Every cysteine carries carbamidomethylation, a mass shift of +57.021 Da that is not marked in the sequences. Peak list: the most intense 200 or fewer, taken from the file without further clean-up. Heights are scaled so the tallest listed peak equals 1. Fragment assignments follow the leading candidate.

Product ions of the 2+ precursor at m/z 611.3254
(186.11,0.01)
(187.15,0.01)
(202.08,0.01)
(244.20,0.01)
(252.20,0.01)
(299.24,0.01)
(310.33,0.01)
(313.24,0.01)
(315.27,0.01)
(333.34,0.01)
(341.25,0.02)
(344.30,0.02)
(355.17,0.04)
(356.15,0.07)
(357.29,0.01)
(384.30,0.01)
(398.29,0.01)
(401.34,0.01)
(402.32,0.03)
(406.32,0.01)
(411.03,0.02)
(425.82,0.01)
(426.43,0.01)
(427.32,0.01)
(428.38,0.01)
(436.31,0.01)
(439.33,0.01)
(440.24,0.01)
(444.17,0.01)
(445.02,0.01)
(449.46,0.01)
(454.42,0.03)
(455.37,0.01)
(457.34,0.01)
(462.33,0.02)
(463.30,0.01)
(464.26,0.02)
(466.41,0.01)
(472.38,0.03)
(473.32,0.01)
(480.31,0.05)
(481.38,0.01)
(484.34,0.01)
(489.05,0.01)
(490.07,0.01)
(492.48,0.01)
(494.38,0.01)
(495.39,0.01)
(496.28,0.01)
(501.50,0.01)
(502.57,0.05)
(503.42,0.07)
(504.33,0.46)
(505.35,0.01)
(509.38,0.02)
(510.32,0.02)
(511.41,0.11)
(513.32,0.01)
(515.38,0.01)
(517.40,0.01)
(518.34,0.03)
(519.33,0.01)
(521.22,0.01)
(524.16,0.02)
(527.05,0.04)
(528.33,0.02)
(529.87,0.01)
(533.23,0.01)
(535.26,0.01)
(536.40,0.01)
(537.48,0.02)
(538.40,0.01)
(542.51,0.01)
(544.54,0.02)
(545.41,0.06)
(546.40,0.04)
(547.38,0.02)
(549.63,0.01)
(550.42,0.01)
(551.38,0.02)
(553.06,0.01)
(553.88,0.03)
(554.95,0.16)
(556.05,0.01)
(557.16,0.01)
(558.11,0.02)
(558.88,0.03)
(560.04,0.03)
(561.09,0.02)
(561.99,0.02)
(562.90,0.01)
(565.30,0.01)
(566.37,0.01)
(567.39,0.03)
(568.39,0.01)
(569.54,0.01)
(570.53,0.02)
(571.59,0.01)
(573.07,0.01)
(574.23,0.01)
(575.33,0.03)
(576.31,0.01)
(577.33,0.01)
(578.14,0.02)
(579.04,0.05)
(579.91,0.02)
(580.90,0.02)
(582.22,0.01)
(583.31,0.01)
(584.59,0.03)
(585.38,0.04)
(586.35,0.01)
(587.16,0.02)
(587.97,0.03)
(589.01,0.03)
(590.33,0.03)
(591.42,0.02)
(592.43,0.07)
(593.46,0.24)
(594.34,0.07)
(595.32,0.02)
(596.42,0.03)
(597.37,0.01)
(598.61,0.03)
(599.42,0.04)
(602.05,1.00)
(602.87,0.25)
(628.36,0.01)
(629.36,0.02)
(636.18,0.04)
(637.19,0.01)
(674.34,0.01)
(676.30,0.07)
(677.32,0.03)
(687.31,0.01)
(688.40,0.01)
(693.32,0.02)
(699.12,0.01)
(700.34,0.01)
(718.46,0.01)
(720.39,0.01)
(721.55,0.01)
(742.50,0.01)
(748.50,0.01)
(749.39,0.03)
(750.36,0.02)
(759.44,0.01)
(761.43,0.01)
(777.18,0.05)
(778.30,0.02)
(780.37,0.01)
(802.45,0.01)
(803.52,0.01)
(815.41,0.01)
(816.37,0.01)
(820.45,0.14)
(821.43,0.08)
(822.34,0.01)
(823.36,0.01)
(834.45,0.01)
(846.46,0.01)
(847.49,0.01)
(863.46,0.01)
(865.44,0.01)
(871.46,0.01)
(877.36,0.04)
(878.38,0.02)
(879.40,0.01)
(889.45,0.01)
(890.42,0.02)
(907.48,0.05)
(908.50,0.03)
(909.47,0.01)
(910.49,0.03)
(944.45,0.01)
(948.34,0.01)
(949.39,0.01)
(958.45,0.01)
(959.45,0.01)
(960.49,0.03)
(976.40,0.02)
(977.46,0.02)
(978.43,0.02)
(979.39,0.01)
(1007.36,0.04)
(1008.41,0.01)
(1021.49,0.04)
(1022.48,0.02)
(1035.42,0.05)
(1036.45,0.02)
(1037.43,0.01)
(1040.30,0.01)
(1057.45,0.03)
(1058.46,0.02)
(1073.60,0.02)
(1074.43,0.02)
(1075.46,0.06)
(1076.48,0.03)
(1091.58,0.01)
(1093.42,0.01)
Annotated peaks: y4 at 480.31, y7 at 820.45, y8 at 907.48, y9 at 1021.49, y9 2+ at 511.41, y10 2+ at 554.95, b4 at 402.32, b9 at 976.40, b10 at 1075.46, y5-H2O at 590.33, b10-H2O at 1057.45, prec-H2O 2+ at 602.05, y4 13C at 481.38, y7 13C at 821.43, y8 13C at 908.50, y9 13C at 1022.48, b10-H2O 13C at 1058.46, b10 13C at 1076.48
Peptide: LSNSPDKFSVK (prob. 0.99)
Mods: none
Molecular formula: C54H88N14O18
Precursor mass error: -3.2 ppm
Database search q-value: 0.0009

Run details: The sample comes from Magallana gigas. The sample: material: gill mitochondria; extract: phosphoprotein-enriched mitochondrial proteins. enzyme=trypsin. Fragment masses are of low resolution, good to about 0.5 m/z.